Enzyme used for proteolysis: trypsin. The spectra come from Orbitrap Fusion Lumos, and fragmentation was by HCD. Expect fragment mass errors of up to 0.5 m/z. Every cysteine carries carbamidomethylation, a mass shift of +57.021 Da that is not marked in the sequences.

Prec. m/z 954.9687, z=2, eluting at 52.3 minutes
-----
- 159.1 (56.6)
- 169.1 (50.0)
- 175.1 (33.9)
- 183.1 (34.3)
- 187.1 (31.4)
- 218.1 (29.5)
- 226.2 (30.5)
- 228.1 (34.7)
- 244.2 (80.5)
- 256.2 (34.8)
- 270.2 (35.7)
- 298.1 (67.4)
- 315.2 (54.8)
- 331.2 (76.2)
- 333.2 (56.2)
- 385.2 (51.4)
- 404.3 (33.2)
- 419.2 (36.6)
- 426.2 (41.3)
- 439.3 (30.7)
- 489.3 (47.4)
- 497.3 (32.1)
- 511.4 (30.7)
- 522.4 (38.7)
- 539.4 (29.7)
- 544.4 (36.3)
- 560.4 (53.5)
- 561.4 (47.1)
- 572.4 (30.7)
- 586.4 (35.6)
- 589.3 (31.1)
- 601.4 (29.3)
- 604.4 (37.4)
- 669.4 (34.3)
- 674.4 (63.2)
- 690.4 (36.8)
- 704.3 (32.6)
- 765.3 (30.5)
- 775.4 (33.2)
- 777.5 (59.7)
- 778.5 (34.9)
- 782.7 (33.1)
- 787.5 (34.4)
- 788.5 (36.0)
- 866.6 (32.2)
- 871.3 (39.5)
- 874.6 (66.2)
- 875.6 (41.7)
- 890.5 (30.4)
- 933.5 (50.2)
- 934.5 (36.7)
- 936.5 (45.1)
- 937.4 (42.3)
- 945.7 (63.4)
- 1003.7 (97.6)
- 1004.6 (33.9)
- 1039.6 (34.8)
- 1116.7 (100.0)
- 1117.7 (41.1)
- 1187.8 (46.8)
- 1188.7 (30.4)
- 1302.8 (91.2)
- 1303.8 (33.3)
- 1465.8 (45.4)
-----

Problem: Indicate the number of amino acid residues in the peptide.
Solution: The peptide is 18 residues long.

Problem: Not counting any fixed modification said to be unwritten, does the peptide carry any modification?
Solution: No, none.

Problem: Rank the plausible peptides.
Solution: EADQYDALESLNAGTIAK - very high

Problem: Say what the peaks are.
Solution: 183.1 b2-H2O, 218.1 y2, 298.1 b3-H2O, 331.2 y3, 426.2 b4-H2O, 489.3 y5, 560.4 y6, 589.3 b5-H2O, 674.4 y7, 704.3 b6-H2O, 787.5 y8, 874.6 y9, 875.6 y9 13C, 890.5 y17++, 1003.7 y10, 1004.6 y10 13C, 1116.7 y11, 1117.7 y11 13C, 1187.8 y12, 1188.7 y12 13C, 1302.8 y13, 1303.8 y13 13C, 1465.8 y14

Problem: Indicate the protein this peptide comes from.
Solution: Dynein regulatory complex subunit 3 (Tb06.30P15.410, Q586H5), residues 401 to 418.

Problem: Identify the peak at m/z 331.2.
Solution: m/z 331.2 is y3: the last 3 residues (IAK), charge 1+.